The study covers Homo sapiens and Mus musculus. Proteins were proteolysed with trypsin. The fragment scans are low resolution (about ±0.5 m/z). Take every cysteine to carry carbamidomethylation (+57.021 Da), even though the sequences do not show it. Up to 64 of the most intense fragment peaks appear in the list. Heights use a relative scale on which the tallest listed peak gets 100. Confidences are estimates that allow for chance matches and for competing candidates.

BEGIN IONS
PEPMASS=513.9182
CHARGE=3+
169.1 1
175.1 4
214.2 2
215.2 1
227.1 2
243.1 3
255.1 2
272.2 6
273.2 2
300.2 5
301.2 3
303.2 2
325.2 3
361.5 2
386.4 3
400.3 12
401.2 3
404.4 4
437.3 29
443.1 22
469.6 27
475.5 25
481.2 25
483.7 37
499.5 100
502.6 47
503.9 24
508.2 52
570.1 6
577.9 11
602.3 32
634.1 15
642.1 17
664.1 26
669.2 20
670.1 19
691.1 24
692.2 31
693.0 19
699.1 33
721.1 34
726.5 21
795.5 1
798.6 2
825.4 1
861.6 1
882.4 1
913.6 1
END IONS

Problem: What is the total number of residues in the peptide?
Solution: Length: 13 residues.

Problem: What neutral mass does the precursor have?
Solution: 1538.733 Da, the result of (m/z minus 1.00728) times 3.

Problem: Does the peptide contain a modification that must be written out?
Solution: No, none to report.

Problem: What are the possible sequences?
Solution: EQQDTHEVAVEVR
Estimated confidence: high
Runners-up: nothing close

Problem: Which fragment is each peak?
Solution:
175.1  y1
469.6  y8²⁺
475.5  b8-H2O²⁺
502.6  y4
508.2  prec-H2O³⁺
577.9  y10²⁺
602.3  b5
634.1  b11²⁺
642.1  y11²⁺

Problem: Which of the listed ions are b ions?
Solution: b5 and b11.